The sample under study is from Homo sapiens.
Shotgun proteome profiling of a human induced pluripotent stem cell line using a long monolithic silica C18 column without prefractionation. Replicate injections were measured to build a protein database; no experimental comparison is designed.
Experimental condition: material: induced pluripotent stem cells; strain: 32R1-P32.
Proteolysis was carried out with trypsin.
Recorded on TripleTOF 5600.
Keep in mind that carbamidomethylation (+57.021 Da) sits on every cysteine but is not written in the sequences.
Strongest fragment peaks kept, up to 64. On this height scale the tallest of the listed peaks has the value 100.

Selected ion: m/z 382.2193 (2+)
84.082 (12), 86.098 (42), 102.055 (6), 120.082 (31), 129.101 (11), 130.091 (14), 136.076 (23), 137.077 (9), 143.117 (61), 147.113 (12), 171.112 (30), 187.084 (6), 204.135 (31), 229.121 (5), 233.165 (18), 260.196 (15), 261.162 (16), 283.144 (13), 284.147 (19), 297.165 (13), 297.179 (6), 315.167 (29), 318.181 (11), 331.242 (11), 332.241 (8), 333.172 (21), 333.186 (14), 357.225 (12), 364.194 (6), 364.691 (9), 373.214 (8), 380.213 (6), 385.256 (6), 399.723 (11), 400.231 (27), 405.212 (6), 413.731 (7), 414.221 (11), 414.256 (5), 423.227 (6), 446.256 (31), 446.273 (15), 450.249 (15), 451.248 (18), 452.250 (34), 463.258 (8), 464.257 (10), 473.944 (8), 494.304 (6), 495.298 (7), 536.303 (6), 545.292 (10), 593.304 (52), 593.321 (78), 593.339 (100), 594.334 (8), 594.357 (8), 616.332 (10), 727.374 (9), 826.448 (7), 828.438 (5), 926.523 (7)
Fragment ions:
  147.113 y1
  204.135 y2
  333.172 y3
  446.256 y4
  593.321 y5
  297.165 y5^2+
  171.112 b2
  318.181 b3
  129.101 y1-H2O
  315.167 y3-H2O
  143.117 a2
  373.214 precursor-H2O^2+
  86.098 immonium L/I
  102.055 immonium E
  120.082 immonium F
Leading candidate: GLFLEGK
Probability: 98%
Explained intensity: 39%; Bond coverage: 5 of 6; From protein: Midasin (MDN1, Q9NU22); Protein's organism: Homo sapiens; Neutral mass: 762.424 Da